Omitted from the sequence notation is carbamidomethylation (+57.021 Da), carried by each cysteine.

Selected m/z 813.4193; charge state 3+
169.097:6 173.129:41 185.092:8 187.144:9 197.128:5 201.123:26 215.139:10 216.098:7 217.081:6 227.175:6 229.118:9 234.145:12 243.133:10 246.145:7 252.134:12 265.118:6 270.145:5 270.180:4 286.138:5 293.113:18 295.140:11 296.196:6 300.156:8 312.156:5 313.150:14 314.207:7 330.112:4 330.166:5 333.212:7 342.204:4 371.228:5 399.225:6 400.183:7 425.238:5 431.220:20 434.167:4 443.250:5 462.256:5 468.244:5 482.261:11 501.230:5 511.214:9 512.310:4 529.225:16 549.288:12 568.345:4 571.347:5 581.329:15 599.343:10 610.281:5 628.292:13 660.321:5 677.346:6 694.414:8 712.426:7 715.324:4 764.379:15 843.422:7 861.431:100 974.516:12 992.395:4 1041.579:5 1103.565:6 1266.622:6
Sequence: SILEGVLLDTMYEIPSQSEVSK
Assignment confidence: 99%
Close rivals: none found
Mods: none
Elemental formula: C107H176N24O38S
Monoisotopic mass: 2437.2298 Da
Mass error: +2.6 ppm
Labelled peaks: 173.129: a2, 185.092: int(PS), 201.123: b2, 215.139: int(LE-CO), 216.098: int(SQ), 217.081: int(DT), 227.175: int(IL), 229.118: int(LD), 234.145: y2, 243.133: int(LE), 265.118: int(YE-CO), 270.180: int(GVL), 286.138: int(EGV), 293.113: int(YE), 295.140: int(PSQ-H2O), 296.196: b3-H2O, 300.156: int(LEG), 312.156: int(LDT-H2O), 313.150: int(PSQ), 314.207: b3, 330.166: int(LDT), 333.212: y3, 342.204: int(LLD), 399.225: int(LEGV), 400.183: int(PSQS), 425.238: b4-H2O, 431.220: y8++, 443.250: b4, 462.256: y4, 482.261: b5-H2O, 529.225: int(PSQSE), 549.288: y5, 571.347: a6, 581.329: b6-H2O, 599.343: b6, 628.292: int(PSQSEV), 660.321: y6-NH3, 677.346: y6, 694.414: b7-H2O, 712.426: b7, 764.379: y7, 843.422: y8-H2O, 861.431: y8, 974.516: y9, 1041.579: b10, 1103.565: y10, 1266.622: y11

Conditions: Digestion of the proteins employed trypsin. Acquired on Q Exactive with HCD.